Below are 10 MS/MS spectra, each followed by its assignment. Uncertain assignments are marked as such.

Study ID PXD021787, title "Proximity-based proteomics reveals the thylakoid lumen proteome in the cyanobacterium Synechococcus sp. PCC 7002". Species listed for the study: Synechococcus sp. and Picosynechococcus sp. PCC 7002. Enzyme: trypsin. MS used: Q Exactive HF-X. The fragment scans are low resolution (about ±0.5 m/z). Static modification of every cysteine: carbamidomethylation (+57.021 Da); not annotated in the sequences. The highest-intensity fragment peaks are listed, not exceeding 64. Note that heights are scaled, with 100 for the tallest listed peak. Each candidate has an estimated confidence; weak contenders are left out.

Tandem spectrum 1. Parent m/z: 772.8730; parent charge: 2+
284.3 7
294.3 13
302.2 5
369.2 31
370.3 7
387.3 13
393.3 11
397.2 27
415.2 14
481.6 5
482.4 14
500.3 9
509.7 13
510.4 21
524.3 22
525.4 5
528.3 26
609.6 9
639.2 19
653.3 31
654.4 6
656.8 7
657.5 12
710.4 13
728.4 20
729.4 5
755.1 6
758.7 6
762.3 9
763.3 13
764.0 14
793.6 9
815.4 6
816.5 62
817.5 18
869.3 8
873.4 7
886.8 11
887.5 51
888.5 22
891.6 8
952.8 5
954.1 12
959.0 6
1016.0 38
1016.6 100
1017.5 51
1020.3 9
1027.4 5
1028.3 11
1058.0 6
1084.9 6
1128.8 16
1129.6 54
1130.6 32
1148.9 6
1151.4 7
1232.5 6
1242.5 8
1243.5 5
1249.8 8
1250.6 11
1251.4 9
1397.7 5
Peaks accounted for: 284.3 b3-H2O, 294.3 y2, 302.2 b3, 387.3 a4, 393.3 y3, 397.2 b4-H2O, 415.2 b4, 500.3 a5, 510.4 b5-H2O, 524.3 y4, 525.4 y4 13C, 528.3 b5, 653.3 y5, 654.4 y5 13C, 710.4 b7-H2O, 728.4 b7, 729.4 b7 13C, 763.3 precursor-H2O++, 816.5 y6, 817.5 y6 13C, 873.4 b8-H2O, 887.5 y7, 888.5 y7 13C, 891.6 b8, 1016.6 y8, 1017.5 y8 13C, 1129.6 y9, 1130.6 y9 13C, 1151.4 b10, 1232.5 b11-H2O, 1250.6 b11, 1251.4 b11 13C, 1397.7 b12
Best candidate: EGDIIEAYEMVFK selected as M+1
Assignment confidence: 99%
Other possibilities: none found
Share of listed intensity explained: 68%
Cleavages seen: 10 of 12
Observed mass: 1543.731 Da (M+1 peak)

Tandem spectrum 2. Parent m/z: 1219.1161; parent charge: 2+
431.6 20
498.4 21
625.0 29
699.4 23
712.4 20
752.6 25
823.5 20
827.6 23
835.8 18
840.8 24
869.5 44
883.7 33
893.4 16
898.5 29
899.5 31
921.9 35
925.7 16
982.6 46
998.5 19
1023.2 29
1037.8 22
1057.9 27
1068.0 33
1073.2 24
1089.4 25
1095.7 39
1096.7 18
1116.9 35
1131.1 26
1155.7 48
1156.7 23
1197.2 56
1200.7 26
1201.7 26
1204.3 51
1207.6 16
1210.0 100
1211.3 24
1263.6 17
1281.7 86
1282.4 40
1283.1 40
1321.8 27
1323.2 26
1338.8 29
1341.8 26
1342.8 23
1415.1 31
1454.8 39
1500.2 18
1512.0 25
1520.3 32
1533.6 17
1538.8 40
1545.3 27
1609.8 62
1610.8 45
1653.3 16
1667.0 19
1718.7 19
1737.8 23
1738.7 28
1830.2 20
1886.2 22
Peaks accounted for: 699.4 y5, 712.4 a7, 827.6 y7, 869.5 b8, 898.5 y8, 982.6 b9, 1095.7 b10, 1096.7 b10 13C, 1155.7 y11, 1156.7 y11 13C, 1210.0 precursor-H2O++, 1263.6 b11-H2O, 1281.7 b11, 1338.8 b12, 1341.8 y12, 1342.8 y12 13C, 1454.8 y13, 1538.8 b14, 1609.8 b15, 1610.8 b15 13C, 1667.0 b16, 1737.8 b17, 1738.7 b17 13C
Best candidate: GRDPVTNEILWGSLAGAFEFEK selected as M+1
Assignment confidence: 90%
Other possibilities: none found
Share of listed intensity explained: 44%
Cleavages seen: 9 of 21
Observed mass: 2436.218 Da (M+1 peak)

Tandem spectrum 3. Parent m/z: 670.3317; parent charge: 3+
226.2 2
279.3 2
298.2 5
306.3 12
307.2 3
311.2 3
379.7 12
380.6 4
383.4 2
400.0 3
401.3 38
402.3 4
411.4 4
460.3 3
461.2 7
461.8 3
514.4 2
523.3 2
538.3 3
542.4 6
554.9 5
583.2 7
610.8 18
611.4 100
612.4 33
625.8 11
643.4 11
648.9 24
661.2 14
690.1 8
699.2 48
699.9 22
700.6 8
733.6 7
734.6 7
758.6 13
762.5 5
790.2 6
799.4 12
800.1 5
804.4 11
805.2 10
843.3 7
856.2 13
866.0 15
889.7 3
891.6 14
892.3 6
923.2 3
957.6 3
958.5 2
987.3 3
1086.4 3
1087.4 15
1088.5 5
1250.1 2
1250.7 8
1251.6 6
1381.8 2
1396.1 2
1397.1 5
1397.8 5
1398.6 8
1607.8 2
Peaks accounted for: 298.2 b3, 306.3 y5++, 379.7 y6++, 401.3 y3, 402.3 y3 13C, 411.4 b4, 514.4 y4, 542.4 b5, 611.4 y5, 612.4 y5 13C, 625.8 b11++, 699.2 b12++, 758.6 y6, 799.4 y13++, 804.4 b14++, 856.2 y14++, 891.6 y15++, 1250.7 b11, 1251.6 b11 13C, 1397.8 b12, 1607.8 b14
Best candidate: ILALMDSVDEYM[Oxidation]PLPER selected as M+1
Assignment confidence: 99%
Other possibilities: none found
Share of listed intensity explained: 56%
Cleavages seen: 8 of 16
Observed mass: 2007.973 Da (M+1 peak)

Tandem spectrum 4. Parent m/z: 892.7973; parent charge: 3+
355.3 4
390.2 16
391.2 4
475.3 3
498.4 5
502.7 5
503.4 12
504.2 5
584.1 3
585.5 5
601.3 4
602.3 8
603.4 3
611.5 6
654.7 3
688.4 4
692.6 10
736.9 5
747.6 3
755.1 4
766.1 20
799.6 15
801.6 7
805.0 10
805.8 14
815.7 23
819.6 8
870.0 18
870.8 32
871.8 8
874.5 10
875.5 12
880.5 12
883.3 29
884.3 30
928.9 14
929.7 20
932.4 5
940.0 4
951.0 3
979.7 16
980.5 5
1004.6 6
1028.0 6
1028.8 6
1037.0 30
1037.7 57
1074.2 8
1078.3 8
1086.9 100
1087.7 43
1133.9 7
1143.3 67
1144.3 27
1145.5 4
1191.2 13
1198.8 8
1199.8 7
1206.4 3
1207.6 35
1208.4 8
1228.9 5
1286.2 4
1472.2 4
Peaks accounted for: 390.2 b3, 391.2 b3 13C, 475.3 a4, 498.4 y4, 503.4 b4, 504.2 b4 13C, 602.3 b5, 603.4 b5 13C, 611.5 y5, 692.6 y11++, 766.1 y12++, 815.7 y13++, 875.5 b8, 928.9 y16++, 932.4 b9, 979.7 y17++, 1037.0 y18++, 1086.9 y19++, 1143.3 y20++, 1207.6 y21++
Best candidate: NFQIVDTGGIVFDDHEEFLPLIR selected as M+2
Assignment confidence: 90%
Other possibilities: none found
Share of listed intensity explained: 45%
Cleavages seen: 13 of 22
Observed mass: 2675.370 Da (M+2 peak)

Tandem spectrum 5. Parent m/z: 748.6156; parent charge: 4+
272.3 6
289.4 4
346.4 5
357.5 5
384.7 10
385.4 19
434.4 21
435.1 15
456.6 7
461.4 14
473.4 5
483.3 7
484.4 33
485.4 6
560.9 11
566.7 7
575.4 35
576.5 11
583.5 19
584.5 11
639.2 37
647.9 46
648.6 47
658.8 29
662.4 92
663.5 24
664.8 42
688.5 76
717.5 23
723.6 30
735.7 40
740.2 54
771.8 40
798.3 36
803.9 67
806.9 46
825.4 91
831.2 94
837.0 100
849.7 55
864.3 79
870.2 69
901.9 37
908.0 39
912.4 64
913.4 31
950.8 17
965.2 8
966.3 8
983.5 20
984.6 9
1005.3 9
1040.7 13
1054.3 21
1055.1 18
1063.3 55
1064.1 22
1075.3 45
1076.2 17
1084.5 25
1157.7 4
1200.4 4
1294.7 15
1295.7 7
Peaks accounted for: 289.4 y2, 346.4 y3, 385.4 b4, 434.4 b8++, 461.4 y4, 484.4 b5, 485.4 b5 13C, 575.4 y5, 576.5 y5 13C, 583.5 b6, 647.9 b13++, 662.4 y6, 663.5 y6 13C, 803.9 y23+++, 825.4 y7, 837.0 y24+++, 849.7 y16++, 870.2 y25+++, 912.4 y8, 913.4 y8 13C, 950.8 y27+++, 983.5 y9, 984.6 y9 13C, 1005.3 b20++, 1040.7 b21++, 1054.3 y21-H2O++, 1063.3 y21++, 1075.3 b22-H2O++, 1084.5 y10, 1200.4 b24-H2O++, 1294.7 b13, 1295.7 b13 13C
Best candidate: AAEIVVQRPGDSAPVQTSTTASYSNN[Deamidated]GNR
Assignment confidence: 75%
Other possibilities: AAEIVVQRPGDSAPVQTSTTASYSNNGN[Deamidated]R [15%]; AAEIVVQRPGDSAPVQTSTTASYSN[Deamidated]NGNR [5%]
Positional isomers that this scan does not fully resolve.
Observed mass: 2990.433 Da

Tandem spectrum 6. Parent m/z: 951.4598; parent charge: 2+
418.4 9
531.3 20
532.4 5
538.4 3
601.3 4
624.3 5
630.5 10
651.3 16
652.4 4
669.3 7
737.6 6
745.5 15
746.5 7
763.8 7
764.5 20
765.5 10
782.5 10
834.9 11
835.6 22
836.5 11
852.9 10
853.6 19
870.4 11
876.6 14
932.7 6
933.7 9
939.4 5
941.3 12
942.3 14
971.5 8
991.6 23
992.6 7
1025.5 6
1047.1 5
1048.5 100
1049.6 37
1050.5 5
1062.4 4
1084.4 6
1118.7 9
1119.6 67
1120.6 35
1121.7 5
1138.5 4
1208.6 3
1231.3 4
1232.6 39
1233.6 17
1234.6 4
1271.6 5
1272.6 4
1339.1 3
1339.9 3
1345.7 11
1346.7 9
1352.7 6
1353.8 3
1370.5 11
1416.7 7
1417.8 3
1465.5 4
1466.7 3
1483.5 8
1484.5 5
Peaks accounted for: 418.4 y3, 531.3 y4, 532.4 y4 13C, 538.4 b5-H2O, 630.5 y5, 651.3 b6-H2O, 669.3 b6, 745.5 y6, 746.5 y6 13C, 764.5 b7-H2O, 765.5 b7-H2O 13C, 782.5 b7, 835.6 b8-H2O, 836.5 b8-H2O 13C, 853.6 b8, 876.6 y7, 942.3 precursor-H2O++, 991.6 y8, 992.6 y8 13C, 1025.5 b10, 1048.5 y9, 1049.6 y9 13C, 1119.6 y10, 1120.6 y10 13C, 1138.5 b11-H2O, 1232.6 y11, 1233.6 y11 13C, 1271.6 b12, 1272.6 b12 13C, 1345.7 y12, 1346.7 y12 13C, 1352.7 b13-H2O, 1353.8 b13-H2O 13C, 1416.7 y13, 1417.8 y13 13C
Best candidate: YGTYALIAGDMDVLNER selected as M+1
Assignment confidence: 99%
Other possibilities: none found
Share of listed intensity explained: 77%
Cleavages seen: 11 of 16
Observed mass: 1900.905 Da (M+1 peak)

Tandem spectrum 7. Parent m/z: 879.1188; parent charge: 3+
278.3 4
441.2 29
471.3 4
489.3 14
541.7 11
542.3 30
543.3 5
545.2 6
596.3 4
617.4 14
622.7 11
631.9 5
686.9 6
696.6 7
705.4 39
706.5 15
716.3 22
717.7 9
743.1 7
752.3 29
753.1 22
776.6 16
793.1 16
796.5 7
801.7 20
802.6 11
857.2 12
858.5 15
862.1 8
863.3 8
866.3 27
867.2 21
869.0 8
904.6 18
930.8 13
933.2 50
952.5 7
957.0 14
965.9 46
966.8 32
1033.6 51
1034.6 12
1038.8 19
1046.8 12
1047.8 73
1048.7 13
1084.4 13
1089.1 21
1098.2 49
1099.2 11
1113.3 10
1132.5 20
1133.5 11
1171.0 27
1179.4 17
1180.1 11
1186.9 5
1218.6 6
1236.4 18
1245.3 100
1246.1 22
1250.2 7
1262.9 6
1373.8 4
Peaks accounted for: 278.3 y2, 441.2 y3, 542.3 y4, 543.3 y4 13C, 596.3 b11++, 617.4 b6-H2O, 631.9 b12++, 705.4 y5, 706.5 y5 13C, 752.3 b14++, 776.6 y6, 793.1 b15-H2O++, 904.6 y7, 930.8 b17++, 957.0 b18-H2O++, 965.9 b18++, 1033.6 y8, 1034.6 y8 13C, 1038.8 b19-H2O++, 1047.8 b19++, 1089.1 b20-H2O++, 1098.2 b20++, 1132.5 y9, 1133.5 y9 13C, 1180.1 b21++, 1236.4 b22-H2O++, 1245.3 b22++, 1262.9 b12, 1373.8 y11
Best candidate: N[Deamidated]GVHIIDLVQTAQLVEQAYTYMK
Assignment confidence: 80%
Other possibilities: none found
Observed mass: 2634.335 Da

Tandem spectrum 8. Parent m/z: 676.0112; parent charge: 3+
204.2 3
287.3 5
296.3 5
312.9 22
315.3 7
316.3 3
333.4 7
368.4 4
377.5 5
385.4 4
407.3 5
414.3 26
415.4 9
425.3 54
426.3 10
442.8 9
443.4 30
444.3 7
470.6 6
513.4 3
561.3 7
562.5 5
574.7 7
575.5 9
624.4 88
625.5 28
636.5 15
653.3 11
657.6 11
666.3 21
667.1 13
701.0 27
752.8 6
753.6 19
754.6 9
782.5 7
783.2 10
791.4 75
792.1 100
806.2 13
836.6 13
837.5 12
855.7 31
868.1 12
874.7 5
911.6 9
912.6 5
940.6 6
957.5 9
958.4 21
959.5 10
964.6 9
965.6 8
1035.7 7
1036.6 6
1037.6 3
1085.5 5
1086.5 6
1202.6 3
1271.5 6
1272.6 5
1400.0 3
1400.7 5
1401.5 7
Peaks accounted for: 204.2 y2, 287.3 a4, 312.9 y6++, 315.3 b4, 377.5 y7++, 414.3 y4, 415.4 y4 13C, 425.3 b6-H2O, 426.3 b6-H2O 13C, 443.4 b6, 444.3 b6 13C, 470.6 y8++, 624.4 y6, 625.5 y6 13C, 636.5 b13++, 653.3 b8, 701.0 b14++, 753.6 y7, 754.6 y7 13C, 782.5 y14-H2O++, 791.4 y14++, 806.2 b16++, 855.7 y16++, 940.6 y18++, 1085.5 b12, 1271.5 b13, 1272.6 b13 13C, 1400.7 b14
Best candidate: GSGIGAPLMEDGWEPLPIGK selected as M+2
Assignment confidence: 99%
Other possibilities: none found
Share of listed intensity explained: 59%
Cleavages seen: 9 of 19
Observed mass: 2025.012 Da (M+2 peak)

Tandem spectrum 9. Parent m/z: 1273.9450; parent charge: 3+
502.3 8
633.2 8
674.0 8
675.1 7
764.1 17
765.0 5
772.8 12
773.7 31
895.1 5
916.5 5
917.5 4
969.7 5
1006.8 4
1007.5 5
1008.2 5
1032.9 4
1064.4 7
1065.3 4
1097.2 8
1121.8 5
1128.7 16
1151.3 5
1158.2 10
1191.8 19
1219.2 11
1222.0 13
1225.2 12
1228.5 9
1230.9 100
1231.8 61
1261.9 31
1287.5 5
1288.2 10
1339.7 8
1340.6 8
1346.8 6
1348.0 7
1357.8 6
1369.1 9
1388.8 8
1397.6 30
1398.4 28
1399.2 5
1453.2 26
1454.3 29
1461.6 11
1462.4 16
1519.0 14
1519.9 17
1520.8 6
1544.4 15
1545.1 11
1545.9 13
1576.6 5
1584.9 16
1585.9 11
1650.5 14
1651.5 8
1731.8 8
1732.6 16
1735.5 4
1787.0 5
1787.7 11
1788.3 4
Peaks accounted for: 633.2 b5-NH3, 674.0 y10++, 764.1 b6-NH3, 765.0 b6-NH3 13C, 772.8 y12++, 1006.8 b17-H2O++, 1008.2 b8-NH3, 1097.2 y17++, 1128.7 b19-H2O++ or b19-NH3++, 1222.0 y20-NH3++ or y20-H2O++, 1230.9 y20++, 1369.1 y22++, 1453.2 y24-NH3++ or y24-H2O++, 1461.6 y24++, 1519.0 y25++, 1544.4 y12, 1584.9 y26++, 1650.5 y27++, 1731.8 y28++, 1787.7 y14
Best candidate: QVQYMMDQ[Deamidated]GYIPGIEFEKDPTPELHHWTLWK selected as M+2
Assignment confidence: 60%
Other possibilities: QVQYMMDQGYIPGIEFEKDPTPELHHWTLWK selected as M+3 [30%]
The 1 Da shift has two readings: isotope or deamidation.
Observed mass: 3818.813 Da (M+2 peak)

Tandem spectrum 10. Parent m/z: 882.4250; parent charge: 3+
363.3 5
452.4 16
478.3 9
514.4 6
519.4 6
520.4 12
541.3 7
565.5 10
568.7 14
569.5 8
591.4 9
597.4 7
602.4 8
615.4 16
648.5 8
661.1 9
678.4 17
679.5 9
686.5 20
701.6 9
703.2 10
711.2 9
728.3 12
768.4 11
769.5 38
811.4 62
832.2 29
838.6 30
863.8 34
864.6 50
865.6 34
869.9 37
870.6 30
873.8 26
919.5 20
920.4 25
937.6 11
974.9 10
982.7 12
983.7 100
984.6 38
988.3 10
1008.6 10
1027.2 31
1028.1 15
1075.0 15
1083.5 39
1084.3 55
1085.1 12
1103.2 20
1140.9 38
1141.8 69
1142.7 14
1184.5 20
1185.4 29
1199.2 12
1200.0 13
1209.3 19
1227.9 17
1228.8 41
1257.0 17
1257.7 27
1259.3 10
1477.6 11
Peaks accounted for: 363.3 y4, 478.3 y5, 568.7 b10++, 591.4 y6, 661.1 b12++, 678.4 y7, 679.5 y7 13C, 711.2 b13++, 870.6 y17-H2O++, 919.5 b17++, 983.7 b18++, 1027.2 b19++, 1083.5 b20++, 1140.9 b21++, 1184.5 b22++, 1257.0 b24++
Best candidate: GLKQECGLHLPSTSEEAQSLDSSGL selected as M+2
Assignment confidence: 90%
Other possibilities: none found
Share of listed intensity explained: 27%
Cleavages seen: 10 of 24
Observed mass: 2644.253 Da (M+2 peak)